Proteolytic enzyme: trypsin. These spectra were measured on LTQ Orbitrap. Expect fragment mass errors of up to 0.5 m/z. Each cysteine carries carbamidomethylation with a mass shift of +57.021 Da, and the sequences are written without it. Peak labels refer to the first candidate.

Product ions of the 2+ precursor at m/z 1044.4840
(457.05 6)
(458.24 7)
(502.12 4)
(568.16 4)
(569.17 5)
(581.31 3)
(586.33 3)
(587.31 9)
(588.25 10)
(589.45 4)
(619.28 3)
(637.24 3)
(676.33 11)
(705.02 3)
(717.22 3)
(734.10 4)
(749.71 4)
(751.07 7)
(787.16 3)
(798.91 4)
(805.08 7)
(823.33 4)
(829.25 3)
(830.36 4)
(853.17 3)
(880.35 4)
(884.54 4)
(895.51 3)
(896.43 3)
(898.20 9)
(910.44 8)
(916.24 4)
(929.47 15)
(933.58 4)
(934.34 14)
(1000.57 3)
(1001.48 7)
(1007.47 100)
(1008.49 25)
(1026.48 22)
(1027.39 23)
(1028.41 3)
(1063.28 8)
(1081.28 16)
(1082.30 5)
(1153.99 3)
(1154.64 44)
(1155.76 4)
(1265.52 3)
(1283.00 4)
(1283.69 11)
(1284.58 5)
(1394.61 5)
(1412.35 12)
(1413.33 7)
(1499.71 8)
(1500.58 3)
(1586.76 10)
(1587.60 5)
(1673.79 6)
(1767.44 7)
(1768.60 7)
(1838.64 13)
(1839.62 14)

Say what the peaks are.
- b5, 502.12
- y6, 619.28
- y7 or b7, 676.33
- b8-H2O, 787.16
- b8, 805.08
- y8, 823.33
- y9, 910.44
- b9-H2O, 916.24
- b9, 934.34
- y10, 1007.47
- y10 isotope, 1008.49
- b10-H2O, 1063.28
- b10, 1081.28
- b10 isotope, 1082.30
- y11, 1154.64
- y11 isotope, 1155.76
- y12, 1283.69
- y12 isotope, 1284.58
- b13, 1412.35
- b13 isotope, 1413.33
- y14, 1499.71
- y14 isotope, 1500.58
- y15, 1586.76
- y15 isotope, 1587.60
- y16, 1673.79
- b18, 1838.64
- b18 isotope, 1839.62

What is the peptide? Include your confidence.
APDMSSSEEFPSFGAQVAPK(+6.02)
Probability correct: 99%

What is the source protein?
Vigilin (Hdlbp, Q8VDJ3), residues 1241 to 1260.

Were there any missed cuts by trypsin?
None were missed.

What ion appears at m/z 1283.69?
Assignment for m/z 1283.69: y12, i.e. the last 12 residues (EFPSFGAQVAPK), charge 1+.

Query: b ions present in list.
b5, b8, b9, b10, b13 and b18.